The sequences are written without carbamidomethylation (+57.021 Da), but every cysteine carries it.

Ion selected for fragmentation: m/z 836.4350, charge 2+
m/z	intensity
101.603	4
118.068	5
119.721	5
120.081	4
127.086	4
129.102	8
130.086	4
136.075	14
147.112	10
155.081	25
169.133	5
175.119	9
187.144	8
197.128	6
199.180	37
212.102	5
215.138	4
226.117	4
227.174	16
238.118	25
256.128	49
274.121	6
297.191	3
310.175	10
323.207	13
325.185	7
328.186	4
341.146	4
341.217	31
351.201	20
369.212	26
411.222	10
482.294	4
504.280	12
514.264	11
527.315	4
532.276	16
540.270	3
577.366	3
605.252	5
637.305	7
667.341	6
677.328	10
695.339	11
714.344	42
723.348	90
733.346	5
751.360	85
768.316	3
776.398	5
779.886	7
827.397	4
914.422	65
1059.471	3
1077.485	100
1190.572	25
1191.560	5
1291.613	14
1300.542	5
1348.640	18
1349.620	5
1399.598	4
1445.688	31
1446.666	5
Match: ILPGTIYYPNETYK, confident
Modifications: none; Calculated mass: 1670.8556 Da; Intensity explained: 80%; Neutral mass: 1670.855 Da
Fragment matches: 147.112 y1+ | 310.175 y2+ | 411.222 y3+ | 540.270 y4+ | 751.360 y6+ | 914.422 y7+ | 1077.485 y8+ | 1190.572 y9+ | 1291.613 y10+ | 1348.640 y11+ | 1445.688 y12+ | 723.348 y12++ | 779.886 y13++ | 227.174 b2+ | 482.294 b5+ | 129.102 y1-H2O+ | 130.086 y1-NH3+ | 733.346 y6-H2O+ | 1059.471 y8-H2O+ | 637.305 y10-H2O++ | 714.344 y12-H2O++ | 577.366 b6-H2O+ | 199.180 a2+ | 127.086 internal PG-CO | 155.081 internal PG | 187.144 internal TI-CO | 197.128 internal TI-H2O | 212.102 internal PN | 215.138 internal TI | 238.118 internal PGT-H2O | 256.128 internal PGT | 341.146 internal PNE | 369.212 internal LPGT | 532.276 internal PGTIY | 605.252 internal PNETY | 695.339 internal PGTIYY | 136.075 imm(Y)

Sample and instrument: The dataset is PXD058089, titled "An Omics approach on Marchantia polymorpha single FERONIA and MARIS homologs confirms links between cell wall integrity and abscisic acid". Taxon: Marchantia polymorpha. The sample: run type: fraction series; material: thallus with rhizoids; pooled conditions: Tak-1, Tak-2, Mpfer-1, Mpmri-1; extract: strong cation exchange fractionation; fraction: SCX fraction 6. Cleaved with trypsin. Fragmentation: HCD; instrument: Q Exactive Plus.